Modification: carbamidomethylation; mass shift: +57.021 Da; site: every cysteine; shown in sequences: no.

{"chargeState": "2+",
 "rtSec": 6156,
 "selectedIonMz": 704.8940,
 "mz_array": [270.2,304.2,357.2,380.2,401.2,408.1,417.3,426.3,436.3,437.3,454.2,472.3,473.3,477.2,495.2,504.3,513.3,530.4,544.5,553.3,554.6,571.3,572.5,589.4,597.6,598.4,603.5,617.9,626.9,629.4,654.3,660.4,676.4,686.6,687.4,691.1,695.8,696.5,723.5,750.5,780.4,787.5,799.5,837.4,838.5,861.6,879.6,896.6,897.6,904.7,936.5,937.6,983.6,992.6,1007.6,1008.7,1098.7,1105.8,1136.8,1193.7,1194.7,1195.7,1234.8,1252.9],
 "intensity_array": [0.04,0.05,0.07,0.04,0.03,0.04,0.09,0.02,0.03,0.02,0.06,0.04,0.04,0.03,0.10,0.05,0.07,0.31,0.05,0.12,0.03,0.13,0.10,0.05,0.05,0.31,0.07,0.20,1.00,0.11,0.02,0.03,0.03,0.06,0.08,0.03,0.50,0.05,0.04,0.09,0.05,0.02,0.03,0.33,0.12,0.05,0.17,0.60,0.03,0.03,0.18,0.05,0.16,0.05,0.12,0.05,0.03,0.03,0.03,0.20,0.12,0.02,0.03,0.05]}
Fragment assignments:
mz,ion
304.2,y2
417.3,y3
426.3,b5
495.2,b6-H2O
530.4,y4
598.4,y11++
617.9,y12-H2O++
626.9,y12++
629.4,y5
676.4,y13++
695.8,prec-H2O++
780.4,b9
799.5,y7
861.6,b10-H2O
879.6,y8-NH3 or b10
896.6,y8
897.6,y8 M+1
983.6,y9
992.6,b11
1098.7,y10
1105.8,b12
1252.9,y12
Best candidate: GVGPDSPVAVLIER (0.99)
Elemental formula: C62H105N17O20
Error: +0.9 ppm
Explained intensity: 58%
Cleavages seen: 11 of 13
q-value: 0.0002
Protein: Surfactin synthase subunit 1 (srfAA, P27206)
Organism: Bacillus subtilis
Observed mass: 1407.773 Da
Residues whose order the peaks leave open: V8-A9, E13-R14

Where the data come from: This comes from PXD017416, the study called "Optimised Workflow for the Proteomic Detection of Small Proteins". Organism(s): Bacillus subtilis subsp. subtilis str. 168. Recorded for this sample: strain: 168 trp+; material: cells; extract: trypsin digest; method: LTQ Orbitrap Elite, CID. Peptides were produced with trypsin as the protease. For these spectra the fragmentation method was CID. Low-resolution MS/MS; allow 0.5 m/z on fragment masses.